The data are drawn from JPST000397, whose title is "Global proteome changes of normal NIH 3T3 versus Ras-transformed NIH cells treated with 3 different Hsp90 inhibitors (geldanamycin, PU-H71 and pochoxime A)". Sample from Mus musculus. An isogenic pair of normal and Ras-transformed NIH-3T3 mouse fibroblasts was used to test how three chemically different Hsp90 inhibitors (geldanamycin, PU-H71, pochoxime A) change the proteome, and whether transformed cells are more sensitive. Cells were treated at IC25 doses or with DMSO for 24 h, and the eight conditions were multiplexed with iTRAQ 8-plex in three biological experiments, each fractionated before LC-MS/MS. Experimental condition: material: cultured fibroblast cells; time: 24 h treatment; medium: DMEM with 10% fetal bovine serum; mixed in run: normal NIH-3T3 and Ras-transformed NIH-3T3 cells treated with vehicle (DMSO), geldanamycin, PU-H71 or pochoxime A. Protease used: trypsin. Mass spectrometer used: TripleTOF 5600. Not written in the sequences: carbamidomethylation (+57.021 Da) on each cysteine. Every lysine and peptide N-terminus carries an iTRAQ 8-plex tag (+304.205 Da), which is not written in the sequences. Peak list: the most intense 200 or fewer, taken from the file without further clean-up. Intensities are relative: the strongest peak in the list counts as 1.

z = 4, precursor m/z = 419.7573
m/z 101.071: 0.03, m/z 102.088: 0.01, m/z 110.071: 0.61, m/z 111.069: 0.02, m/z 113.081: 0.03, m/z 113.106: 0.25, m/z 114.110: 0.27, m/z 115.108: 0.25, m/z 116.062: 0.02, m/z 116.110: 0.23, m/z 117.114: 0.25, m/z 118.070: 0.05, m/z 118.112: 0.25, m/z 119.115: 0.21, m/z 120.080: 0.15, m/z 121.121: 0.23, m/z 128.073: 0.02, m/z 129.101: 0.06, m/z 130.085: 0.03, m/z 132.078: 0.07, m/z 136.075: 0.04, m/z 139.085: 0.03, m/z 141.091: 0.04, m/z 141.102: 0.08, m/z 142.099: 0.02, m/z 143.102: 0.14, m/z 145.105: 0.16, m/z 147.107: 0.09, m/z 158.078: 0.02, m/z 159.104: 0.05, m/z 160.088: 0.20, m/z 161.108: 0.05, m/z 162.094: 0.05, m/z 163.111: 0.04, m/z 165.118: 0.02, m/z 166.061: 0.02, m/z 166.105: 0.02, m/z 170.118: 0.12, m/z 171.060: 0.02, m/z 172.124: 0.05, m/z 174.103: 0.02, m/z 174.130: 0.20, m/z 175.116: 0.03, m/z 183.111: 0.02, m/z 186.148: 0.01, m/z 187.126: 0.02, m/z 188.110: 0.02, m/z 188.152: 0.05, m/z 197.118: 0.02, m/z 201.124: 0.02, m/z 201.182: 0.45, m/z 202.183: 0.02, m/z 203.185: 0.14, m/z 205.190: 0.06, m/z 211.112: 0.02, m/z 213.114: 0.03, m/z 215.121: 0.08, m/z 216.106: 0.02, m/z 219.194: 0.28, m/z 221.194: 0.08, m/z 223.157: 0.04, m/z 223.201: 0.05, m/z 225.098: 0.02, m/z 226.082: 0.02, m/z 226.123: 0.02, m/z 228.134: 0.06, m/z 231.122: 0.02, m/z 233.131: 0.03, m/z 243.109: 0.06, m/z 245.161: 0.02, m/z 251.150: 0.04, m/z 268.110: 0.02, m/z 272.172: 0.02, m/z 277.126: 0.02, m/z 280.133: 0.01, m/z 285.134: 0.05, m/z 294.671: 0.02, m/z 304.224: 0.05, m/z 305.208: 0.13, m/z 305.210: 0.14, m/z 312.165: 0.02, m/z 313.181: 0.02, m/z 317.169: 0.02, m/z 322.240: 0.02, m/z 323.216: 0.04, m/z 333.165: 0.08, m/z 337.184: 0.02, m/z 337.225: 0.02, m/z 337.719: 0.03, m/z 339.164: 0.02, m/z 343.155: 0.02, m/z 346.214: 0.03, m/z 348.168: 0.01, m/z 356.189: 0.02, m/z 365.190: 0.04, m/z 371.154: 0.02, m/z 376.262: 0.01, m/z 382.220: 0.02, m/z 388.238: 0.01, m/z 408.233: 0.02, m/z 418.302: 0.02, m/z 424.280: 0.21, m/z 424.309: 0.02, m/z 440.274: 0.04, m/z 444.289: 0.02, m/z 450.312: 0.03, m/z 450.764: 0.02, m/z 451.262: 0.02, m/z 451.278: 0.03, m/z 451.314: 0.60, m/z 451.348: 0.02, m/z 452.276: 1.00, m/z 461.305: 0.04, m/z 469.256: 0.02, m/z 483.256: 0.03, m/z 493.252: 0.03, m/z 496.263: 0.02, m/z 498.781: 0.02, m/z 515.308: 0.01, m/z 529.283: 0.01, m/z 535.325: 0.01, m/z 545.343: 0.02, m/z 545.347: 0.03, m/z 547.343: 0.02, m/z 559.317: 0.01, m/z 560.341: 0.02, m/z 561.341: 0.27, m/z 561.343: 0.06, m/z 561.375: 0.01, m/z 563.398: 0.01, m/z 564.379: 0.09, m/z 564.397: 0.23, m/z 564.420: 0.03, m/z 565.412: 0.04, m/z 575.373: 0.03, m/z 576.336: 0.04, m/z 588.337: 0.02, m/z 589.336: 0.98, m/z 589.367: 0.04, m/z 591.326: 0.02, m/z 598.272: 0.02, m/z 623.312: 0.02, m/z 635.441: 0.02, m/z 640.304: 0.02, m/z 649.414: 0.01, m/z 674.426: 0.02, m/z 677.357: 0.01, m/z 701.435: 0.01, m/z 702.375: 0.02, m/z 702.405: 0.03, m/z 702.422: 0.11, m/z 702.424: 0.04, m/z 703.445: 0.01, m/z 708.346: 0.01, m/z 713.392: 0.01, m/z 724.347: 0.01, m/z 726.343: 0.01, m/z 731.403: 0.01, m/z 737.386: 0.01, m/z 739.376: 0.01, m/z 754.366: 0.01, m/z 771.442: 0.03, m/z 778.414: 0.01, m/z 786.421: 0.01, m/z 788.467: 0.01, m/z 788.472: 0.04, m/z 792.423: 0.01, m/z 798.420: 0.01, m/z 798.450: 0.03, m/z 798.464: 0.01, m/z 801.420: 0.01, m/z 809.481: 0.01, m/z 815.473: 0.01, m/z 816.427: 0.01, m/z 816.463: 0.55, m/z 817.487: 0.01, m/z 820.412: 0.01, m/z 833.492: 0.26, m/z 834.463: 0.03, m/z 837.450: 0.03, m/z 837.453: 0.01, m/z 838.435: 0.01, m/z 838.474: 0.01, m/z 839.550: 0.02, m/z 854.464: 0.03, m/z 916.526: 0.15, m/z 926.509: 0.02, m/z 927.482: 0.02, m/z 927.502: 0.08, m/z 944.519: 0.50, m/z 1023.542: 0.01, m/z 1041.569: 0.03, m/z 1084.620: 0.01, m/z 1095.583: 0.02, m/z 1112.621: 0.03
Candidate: FHINQPALK
Assignment confidence: 99%
Next best: none found
Modifications: only the fixed ones; Explained intensity: 55%; Bond coverage: 8 of 8; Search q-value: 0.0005; Protein: Outer mitochondrial transmembrane helix translocase (Atad1, Q9D5T0); Location: 255-263; Taxon: Mus musculus; Observed mass: 1675.000 Da; Residues the ladder does not order: none
Fragment matches: 101.071 -> imm. Q; 110.071 -> imm. H; 113.106 -> reporter ion; 114.110 -> reporter ion; 115.108 -> reporter ion; 116.110 -> reporter ion; 117.114 -> reporter ion; 118.112 -> reporter ion; 119.115 -> reporter ion; 121.121 -> reporter ion; 228.134 -> internal IN; 243.109 -> internal NQ; 251.150 -> internal HI; 305.210 -> intact tag; 356.189 -> internal INQ; 365.190 -> internal HIN; 424.280 -> a1; 451.314 -> y1; 452.276 -> b1; 493.252 -> internal HINQ; 561.343 -> a2; 564.397 -> y2; 589.336 -> b2; 635.441 -> y3; 674.426 -> a3; 702.424 -> b3; 788.467 -> a4; 798.450 -> b4-H2O; 816.463 -> b4; 916.526 -> a5; 926.509 -> b5-H2O; 927.502 -> b5-NH3; 944.519 -> b5; 1041.569 -> b6; 1084.620 -> a7; 1095.583 -> b7-NH3; 1112.621 -> b7